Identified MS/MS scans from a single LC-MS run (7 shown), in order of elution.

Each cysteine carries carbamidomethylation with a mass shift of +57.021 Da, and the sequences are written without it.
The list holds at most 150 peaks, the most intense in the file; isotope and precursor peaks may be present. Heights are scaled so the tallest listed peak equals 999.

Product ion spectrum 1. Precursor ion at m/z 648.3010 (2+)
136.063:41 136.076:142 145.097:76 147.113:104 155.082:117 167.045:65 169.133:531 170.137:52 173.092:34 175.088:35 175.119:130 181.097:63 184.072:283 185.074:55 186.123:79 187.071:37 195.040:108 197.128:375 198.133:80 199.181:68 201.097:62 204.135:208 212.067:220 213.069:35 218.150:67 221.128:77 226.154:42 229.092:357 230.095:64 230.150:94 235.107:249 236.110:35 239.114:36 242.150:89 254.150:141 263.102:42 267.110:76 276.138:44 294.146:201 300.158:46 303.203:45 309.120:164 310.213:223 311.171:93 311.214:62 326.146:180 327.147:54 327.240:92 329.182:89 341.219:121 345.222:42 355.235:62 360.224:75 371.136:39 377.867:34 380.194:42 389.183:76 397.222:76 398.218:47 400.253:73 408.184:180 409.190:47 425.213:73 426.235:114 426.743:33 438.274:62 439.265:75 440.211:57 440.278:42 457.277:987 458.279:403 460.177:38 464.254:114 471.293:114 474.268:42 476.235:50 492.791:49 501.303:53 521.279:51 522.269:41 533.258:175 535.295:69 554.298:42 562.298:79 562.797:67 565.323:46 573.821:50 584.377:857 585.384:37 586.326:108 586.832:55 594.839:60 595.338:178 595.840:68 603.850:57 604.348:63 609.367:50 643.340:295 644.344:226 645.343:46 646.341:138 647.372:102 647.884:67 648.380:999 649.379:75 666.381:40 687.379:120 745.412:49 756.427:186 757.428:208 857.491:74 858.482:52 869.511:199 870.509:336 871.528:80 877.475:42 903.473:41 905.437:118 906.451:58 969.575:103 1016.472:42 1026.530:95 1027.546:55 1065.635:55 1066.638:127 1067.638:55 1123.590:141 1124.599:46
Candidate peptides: {"DFQCVIGEEAK": "probable"}
Precursor error: +0.8 ppm; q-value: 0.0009; Precursor neutral mass: 1294.587 Da
Assigned peaks: 235.11 -> a2, 533.26 -> y5, 646.34 -> y6, 905.44 -> y8, 147.11 -> y1, 329.18 -> y3-H2O, 218.15 -> y2, 476.24 -> y4, 745.41 -> y7, 1016.47 -> y9-NH3, 263.10 -> b2, 236.11 -> a2 M+1
Likely co-fragmented peptide: NNPVLIGEPGVGK, charge 2, m/z 647.36; its peaks: 204.14 -> y2, 229.09 -> b2, 303.20 -> y3, 326.15 -> b3, 360.22 -> y4, 425.21 -> b4, 457.28 -> y5, 643.34 -> y7, 756.43 -> y8, 869.51 -> y9, 1065.64 -> y11

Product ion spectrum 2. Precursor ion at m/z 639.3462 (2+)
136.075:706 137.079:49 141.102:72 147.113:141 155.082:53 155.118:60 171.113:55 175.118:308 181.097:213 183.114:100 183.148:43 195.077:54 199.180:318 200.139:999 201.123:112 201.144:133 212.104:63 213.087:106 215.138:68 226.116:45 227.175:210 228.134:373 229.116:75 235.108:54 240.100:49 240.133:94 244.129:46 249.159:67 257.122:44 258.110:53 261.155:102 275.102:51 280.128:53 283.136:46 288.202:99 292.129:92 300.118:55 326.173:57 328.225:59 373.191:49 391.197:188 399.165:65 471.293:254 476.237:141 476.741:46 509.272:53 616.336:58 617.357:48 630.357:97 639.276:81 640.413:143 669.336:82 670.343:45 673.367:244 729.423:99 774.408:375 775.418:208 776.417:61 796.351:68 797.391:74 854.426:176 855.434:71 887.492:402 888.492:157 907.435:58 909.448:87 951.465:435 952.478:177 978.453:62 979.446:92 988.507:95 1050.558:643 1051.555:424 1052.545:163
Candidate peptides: {"NIYLTGAQELR": "confident"}
Precursor error: +0.2 ppm; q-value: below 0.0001; Precursor neutral mass: 1276.678 Da
Assigned peaks: 200.14 -> a2, 136.08 -> immonium Y, 1050.56 -> y9, 1051.56 -> y9 M+1, 887.49 -> y8, 774.41 -> y7, 228.13 -> b2, 175.12 -> y1, 673.37 -> y6, 775.42 -> y7 M+1, 391.20 -> b3, 888.49 -> y8 M+1, 201.14 -> a2 M+1, 288.20 -> y2, 215.14 -> int LT, 776.42 -> y7 M+2, 616.34 -> y5, 258.11 -> int QE, 137.08 -> immonium Y M+1, 240.10 -> int QE-H2O, 373.19 -> b3-H2O, 257.12 -> int GAQ

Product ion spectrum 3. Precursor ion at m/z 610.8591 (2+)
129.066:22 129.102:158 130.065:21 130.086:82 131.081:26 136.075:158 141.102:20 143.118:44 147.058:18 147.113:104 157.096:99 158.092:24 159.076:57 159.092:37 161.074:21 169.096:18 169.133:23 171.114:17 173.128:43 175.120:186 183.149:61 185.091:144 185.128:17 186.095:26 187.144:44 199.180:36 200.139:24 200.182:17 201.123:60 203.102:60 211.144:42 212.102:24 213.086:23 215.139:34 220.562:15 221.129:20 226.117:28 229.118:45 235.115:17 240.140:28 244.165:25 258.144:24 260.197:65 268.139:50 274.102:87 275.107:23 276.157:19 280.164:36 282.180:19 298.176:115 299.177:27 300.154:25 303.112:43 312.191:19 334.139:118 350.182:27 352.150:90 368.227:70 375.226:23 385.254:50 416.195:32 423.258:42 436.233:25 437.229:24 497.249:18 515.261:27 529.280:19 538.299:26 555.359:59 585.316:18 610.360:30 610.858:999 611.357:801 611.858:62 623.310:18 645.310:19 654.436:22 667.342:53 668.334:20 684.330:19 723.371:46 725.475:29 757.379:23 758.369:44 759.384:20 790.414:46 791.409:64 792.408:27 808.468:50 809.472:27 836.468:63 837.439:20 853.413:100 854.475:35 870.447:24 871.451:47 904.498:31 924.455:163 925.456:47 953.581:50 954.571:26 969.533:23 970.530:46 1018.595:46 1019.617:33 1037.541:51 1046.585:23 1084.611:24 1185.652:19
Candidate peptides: {"[-17.0265]-QRVEAVGIPLR": "confident"}
Precursor error: -0.0 ppm; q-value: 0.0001; Precursor neutral mass: 1219.704 Da
Assigned peaks: 610.86 -> precursor^2, 611.36 -> precursor^2 M+1, 175.12 -> y1, 368.23 -> y3-NH3, 836.47 -> b8, 611.86 -> precursor^2 M+2, 555.36 -> y5, 953.58 -> y9, 268.14 -> b2, 385.25 -> y3, 808.47 -> a8, 723.37 -> b7, 725.48 -> y7, 350.18 -> b3-NH3, 809.47 -> a8 M+1, 158.09 -> y1-NH3, 1046.59 -> b10, 654.44 -> y6

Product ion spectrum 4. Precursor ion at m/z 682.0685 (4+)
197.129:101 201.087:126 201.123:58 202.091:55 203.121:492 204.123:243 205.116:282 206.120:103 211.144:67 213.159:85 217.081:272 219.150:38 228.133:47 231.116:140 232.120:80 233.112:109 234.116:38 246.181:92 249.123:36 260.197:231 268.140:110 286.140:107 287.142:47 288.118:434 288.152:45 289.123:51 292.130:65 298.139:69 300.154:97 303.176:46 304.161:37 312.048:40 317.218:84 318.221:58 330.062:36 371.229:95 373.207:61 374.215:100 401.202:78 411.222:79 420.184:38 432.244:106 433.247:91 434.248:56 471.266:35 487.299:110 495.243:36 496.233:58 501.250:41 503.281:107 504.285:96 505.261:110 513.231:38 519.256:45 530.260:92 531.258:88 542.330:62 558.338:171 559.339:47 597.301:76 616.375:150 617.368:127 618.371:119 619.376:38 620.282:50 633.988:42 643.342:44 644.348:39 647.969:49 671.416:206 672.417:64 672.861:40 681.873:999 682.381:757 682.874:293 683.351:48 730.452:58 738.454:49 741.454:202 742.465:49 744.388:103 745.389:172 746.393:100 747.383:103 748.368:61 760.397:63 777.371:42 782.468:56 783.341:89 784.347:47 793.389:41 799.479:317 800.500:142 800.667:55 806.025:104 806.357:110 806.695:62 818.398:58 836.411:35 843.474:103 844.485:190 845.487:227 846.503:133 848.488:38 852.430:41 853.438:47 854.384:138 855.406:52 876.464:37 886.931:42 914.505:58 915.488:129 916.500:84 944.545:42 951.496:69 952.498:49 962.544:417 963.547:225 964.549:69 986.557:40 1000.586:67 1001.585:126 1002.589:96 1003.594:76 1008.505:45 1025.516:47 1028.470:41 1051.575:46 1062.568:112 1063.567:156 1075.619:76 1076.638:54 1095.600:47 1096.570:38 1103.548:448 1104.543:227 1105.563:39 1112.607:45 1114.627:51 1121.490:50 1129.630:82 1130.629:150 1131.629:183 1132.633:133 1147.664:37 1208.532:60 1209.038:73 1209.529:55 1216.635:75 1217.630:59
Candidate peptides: {"VPISSWDYTRPEAMTHAYDLGCR": "probable"}
Precursor error: +0.9 ppm; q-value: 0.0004; Precursor neutral mass: 2724.245 Da
Assigned peaks: 854.38 -> y7, 806.36 -> y20^3 M+1, 505.26 -> y4, 806.03 -> y20^3, 197.13 -> b2, 783.34 -> y6, 1209.04 -> y20^2 M+1, 806.70 -> y20^3 M+2, 1208.53 -> y20^2, 496.23 -> y8^2, 1121.49 -> y18^2, 620.28 -> y5, 784.35 -> y6 M+1, 1028.47 -> y17^2
Likely co-fragmented peptide: EAVFAVTIPEER, charge 2, m/z 680.86; its peaks: 201.09 -> b2, 300.15 -> b3, 304.16 -> y2, 530.26 -> y4, 643.34 -> y5, 744.39 -> y6

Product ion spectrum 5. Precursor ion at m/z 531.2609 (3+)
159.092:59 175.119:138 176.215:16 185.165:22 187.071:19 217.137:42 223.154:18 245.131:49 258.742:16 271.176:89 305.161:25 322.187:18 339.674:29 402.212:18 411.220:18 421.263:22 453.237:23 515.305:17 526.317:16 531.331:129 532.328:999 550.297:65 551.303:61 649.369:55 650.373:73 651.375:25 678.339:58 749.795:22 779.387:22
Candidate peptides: {"EGLWQAQTPQMFR": "confident"}
Precursor error: -0.3 ppm; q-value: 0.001; Precursor neutral mass: 1590.761 Da
Assigned peaks: 175.12 -> y1, 159.09 -> immonium W, 678.34 -> y5, 339.67 -> y5^2, 305.16 -> y2-NH3, 779.39 -> y6, 187.07 -> b2, 322.19 -> y2

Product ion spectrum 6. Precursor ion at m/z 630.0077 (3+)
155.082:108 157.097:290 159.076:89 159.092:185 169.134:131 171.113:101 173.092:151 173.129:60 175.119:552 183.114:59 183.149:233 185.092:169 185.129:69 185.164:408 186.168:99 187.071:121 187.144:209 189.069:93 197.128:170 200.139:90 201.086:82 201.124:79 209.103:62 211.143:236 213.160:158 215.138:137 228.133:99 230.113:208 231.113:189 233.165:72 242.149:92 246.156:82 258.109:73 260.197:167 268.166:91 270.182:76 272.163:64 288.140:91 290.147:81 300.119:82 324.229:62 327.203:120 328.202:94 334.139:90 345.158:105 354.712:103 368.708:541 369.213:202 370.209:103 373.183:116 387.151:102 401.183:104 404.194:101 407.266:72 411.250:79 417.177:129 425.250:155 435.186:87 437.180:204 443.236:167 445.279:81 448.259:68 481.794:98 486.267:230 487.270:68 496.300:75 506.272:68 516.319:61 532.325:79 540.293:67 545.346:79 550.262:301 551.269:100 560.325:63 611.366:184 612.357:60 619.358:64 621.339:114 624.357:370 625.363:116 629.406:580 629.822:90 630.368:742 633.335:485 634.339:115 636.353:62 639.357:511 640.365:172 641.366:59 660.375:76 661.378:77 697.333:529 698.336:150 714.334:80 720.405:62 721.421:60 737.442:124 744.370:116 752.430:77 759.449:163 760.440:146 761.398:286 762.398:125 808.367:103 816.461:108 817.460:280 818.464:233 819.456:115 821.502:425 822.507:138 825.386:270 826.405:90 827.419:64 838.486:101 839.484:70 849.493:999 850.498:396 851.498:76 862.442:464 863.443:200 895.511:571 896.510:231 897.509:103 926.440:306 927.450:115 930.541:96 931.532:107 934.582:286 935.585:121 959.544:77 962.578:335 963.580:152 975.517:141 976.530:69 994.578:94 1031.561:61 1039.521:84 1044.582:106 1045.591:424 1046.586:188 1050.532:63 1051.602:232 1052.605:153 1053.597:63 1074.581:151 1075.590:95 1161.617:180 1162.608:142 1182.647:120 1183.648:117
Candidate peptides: {"GATGRPVPLLTQFLM[+15.9949]DR": "confident"}
Precursor error: -1.3 ppm; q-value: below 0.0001; Precursor neutral mass: 1887.001 Da
Assigned peaks: 849.49 -> b9, 175.12 -> y1, 368.71 -> b8^2, 697.33 -> y5, 639.36 -> b7, 633.34 -> y5-CH4SO, 862.44 -> y7-CH4SO, 821.50 -> a9, 850.50 -> b9 M+1, 962.58 -> b10, 926.44 -> y7, 550.26 -> y4, 934.58 -> a10, 761.40 -> y6-CH4SO, 825.39 -> y6, 486.27 -> y4-CH4SO, 230.11 -> b3, 437.18 -> y3, 369.21 -> b8^2 M+1, 863.44 -> y7-CH4SO M+1, 611.37 -> a7, 640.37 -> b7 M+1, 443.24 -> b5, 425.25 -> b9^2, 963.58 -> b10 M+1, 698.34 -> y5 M+1, 822.51 -> a9 M+1, 762.40 -> y6-CH4SO M+1, 935.59 -> a10 M+1, 373.18 -> y3-CH4SO, 927.45 -> y7 M+1, 634.34 -> y5-CH4SO M+1, 621.34 -> b7-H2O, 808.37 -> y6-NH3, 404.19 -> y6-H2O^2, 551.27 -> y4 M+1, 481.79 -> b10^2, 1039.52 -> y8, 290.15 -> y2, 851.50 -> b9 M+2, 407.27 -> int PVPL, 487.27 -> y4-CH4SO M+1, 540.29 -> b6, 324.23 -> int PLL, 641.37 -> b7 M+2

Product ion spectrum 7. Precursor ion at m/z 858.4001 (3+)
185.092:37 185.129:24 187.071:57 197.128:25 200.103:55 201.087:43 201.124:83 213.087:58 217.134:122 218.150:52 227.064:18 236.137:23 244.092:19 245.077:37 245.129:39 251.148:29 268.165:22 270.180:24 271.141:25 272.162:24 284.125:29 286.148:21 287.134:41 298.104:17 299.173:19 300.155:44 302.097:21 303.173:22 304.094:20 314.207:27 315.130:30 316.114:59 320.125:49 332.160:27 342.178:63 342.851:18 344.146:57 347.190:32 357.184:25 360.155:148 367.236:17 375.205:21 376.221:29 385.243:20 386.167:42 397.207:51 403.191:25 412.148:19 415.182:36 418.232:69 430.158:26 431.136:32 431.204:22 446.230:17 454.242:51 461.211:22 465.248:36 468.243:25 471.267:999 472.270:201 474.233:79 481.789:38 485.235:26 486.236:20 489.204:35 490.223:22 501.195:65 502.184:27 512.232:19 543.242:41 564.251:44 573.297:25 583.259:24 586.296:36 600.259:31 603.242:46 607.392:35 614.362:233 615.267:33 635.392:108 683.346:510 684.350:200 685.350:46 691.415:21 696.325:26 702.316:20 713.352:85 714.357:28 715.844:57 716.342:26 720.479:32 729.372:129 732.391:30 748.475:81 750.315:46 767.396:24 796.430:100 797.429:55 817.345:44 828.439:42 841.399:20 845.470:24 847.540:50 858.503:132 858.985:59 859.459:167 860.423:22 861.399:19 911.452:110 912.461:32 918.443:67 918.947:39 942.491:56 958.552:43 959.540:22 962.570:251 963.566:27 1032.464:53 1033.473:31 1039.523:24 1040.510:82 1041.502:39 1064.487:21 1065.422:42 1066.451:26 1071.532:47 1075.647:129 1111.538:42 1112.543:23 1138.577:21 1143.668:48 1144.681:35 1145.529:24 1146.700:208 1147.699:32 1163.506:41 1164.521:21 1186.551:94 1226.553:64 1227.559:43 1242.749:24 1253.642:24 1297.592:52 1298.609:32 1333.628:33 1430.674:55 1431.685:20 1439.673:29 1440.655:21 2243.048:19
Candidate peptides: {"LDDAQAVFGDMLADAEDIPDPAQR": "confident"}
Precursor error: +1.3 ppm; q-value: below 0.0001; Precursor neutral mass: 2572.178 Da
Assigned peaks: 471.27 -> y4, 683.35 -> y6, 472.27 -> y4 M+1, 684.35 -> y6 M+1, 911.45 -> y8, 796.43 -> y7, 713.35 -> b7, 201.12 -> a2, 1040.51 -> y9, 1226.55 -> y11, 342.18 -> y6^2, 316.11 -> int DAE, 344.15 -> b3, 797.43 -> y7 M+1, 1032.46 -> b10, 1297.59 -> y12, 454.24 -> y4-NH3, 320.13 -> int FGD, 685.35 -> a7, 300.16 -> int LAD, 1227.56 -> y11 M+1, 386.17 -> int DAQA, 1111.54 -> y10, 1163.51 -> b11, 543.24 -> b5, 415.18 -> b4, 586.30 -> y5, 912.46 -> y8 M+1, 1033.47 -> b10 M+1, 315.13 -> int DAQ, 284.13 -> int DPA, 714.36 -> b7 M+1, 430.16 -> int DDAQ, 696.33 -> b7-NH3, 271.14 -> int AQA, 357.18 -> y3-NH3, 236.14 -> y4^2, 1112.54 -> y10 M+1, 303.17 -> y2, 860.42 -> b8, 286.15 -> y2-NH3, 302.10 -> int DDA, 375.21 -> int AVFG, 304.09 -> int GDM, 299.17 -> int QAV, 512.23 -> y9-NH3^2, 298.10 -> int DAE-H2O

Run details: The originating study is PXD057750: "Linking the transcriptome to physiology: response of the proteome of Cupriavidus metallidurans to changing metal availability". The sample was taken from Cupriavidus metallidurans CH34. Cupriavidus metallidurans CH34 and its plasmid-free derivative AE104 were challenged with a toxic metal mix or starved of metals with EDTA and compared with untreated controls. Label-free bottom-up proteomics measured the proteome changes after 3 hours (1.5 cell duplications), in soluble and membrane fractions. enzyme=trypsin. Mass spectrometer Orbitrap Exploris 480, fragmentation HCD.